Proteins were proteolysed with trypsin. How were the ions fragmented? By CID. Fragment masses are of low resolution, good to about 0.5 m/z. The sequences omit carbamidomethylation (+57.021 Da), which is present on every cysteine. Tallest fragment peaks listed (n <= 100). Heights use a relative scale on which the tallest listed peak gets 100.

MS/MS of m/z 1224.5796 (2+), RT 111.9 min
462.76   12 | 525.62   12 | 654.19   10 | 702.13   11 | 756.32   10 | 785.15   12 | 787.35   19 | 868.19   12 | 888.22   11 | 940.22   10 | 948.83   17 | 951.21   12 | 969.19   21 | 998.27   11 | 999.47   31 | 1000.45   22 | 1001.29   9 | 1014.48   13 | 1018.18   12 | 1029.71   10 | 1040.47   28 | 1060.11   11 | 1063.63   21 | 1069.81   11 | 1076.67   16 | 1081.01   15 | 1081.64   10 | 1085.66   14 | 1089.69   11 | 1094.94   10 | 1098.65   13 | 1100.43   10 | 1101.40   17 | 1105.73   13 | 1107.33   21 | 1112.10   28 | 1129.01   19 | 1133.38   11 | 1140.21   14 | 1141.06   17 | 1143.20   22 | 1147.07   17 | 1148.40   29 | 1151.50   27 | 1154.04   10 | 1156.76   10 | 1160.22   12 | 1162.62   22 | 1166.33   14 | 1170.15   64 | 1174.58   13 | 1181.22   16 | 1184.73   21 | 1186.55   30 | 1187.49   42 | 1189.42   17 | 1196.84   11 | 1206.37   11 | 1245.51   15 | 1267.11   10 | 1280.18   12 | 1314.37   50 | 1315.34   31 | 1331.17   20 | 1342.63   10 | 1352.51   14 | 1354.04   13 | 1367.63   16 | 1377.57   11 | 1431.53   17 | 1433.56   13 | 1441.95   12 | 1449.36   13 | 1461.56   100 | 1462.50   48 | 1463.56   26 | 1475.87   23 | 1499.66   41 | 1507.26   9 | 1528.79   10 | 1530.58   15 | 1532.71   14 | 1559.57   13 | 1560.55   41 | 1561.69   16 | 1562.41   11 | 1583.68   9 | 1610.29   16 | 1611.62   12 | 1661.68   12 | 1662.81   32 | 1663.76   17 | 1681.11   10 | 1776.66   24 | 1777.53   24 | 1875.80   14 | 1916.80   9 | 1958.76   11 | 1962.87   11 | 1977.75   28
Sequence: VN[Deamidated]AEGTVDTVFSEVCTYLDSLK
Reliability: 75%
Neutral mass: 2447.145 Da
Peak labels:
1461.56 → y12
1314.37 → y11
1462.50 → y12 M+1
1560.55 → y13
1315.34 → y11 M+1
999.47 → y8
1776.66 → y15
1777.53 → y15 M+1
1000.45 → y8 M+1
969.19 → b10-H2O
787.35 → b8
1431.53 → b14-H2O
1561.69 → y13 M+1
1875.80 → y16
1449.36 → b14
1661.68 → y14
888.22 → b9
1958.76 → y17-H2O or a18
654.19 → b7-H2O